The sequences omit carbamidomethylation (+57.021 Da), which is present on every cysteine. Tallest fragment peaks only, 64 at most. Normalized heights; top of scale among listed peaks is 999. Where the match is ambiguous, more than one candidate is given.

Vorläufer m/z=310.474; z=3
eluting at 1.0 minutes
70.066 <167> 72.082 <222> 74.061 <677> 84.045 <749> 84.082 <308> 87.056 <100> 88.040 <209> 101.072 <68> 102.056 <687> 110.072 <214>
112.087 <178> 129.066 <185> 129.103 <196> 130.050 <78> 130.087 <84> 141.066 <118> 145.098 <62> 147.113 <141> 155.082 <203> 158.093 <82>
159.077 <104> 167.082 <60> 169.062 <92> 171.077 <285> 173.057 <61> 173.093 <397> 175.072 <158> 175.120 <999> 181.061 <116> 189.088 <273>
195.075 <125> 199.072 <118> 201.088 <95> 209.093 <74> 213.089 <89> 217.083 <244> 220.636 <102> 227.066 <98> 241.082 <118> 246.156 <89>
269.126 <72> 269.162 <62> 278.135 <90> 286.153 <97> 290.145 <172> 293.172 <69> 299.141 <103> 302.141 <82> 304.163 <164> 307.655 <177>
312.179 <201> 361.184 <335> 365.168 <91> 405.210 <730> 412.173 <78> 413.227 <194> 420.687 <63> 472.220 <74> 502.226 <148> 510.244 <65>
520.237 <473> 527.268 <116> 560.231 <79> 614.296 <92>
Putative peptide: AEDSNTHR
Confidence: very high
Modified residues: none | Chemical formula: C35H56N14O16 | Calculated monoisotopic mass: 928.3999 Da | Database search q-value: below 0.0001 | Protein's organism: Homo sapiens | Stretches of unproven order: A1-E2
Annotated peaks:
70.066 <167>[none] 72.082 <222>[none] 74.061 <677>[imm T] 84.045 <749>[imm E-H2O] 84.082 <308>[none] 87.056 <100>[imm N] 88.040 <209>[imm D] 101.072 <68>[none] 102.056 <687>[imm E] 110.072 <214>[imm H]
112.087 <178>[imm R-NH3] 129.066 <185>[none] 129.103 <196>[none] 130.050 <78>[none] 130.087 <84>[none] 141.066 <118>[none] 145.098 <62>[none] 147.113 <141>[none] 155.082 <203>[none] 158.093 <82>[y1-NH3]
159.077 <104>[none] 167.082 <60>[none] 169.062 <92>[none] 171.077 <285>[none] 173.057 <61>[none] 173.093 <397>[a2] 175.072 <158>[none] 175.120 <999>[y1] 181.061 <116>[none] 189.088 <273>[none]
195.075 <125>[none] 199.072 <118>[none] 201.088 <95>[b2] 209.093 <74>[none] 213.089 <89>[none] 217.083 <244>[none] 220.636 <102>[none] 227.066 <98>[none] 241.082 <118>[none] 246.156 <89>[none]
269.126 <72>[none] 269.162 <62>[none] 278.135 <90>[none] 286.153 <97>[none] 290.145 <172>[none] 293.172 <69>[none] 299.141 <103>[y5-NH3++] 302.141 <82>[none] 304.163 <164>[none] 307.655 <177>[y5++]
312.179 <201>[y2] 361.184 <335>[none] 365.168 <91>[y6++] 405.210 <730>[none] 412.173 <78>[none] 413.227 <194>[y3] 420.687 <63>[y7-H2O++] 472.220 <74>[none] 502.226 <148>[none] 510.244 <65>[y4-NH3]
520.237 <473>[none] 527.268 <116>[y4] 560.231 <79>[none] 614.296 <92>[y5]

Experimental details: The sample is from Homo sapiens. Conditions of this sample: time: 7 h; method: label-free. The enzyme used for digestion was trypsin. The peptide ions were fragmented by HCD.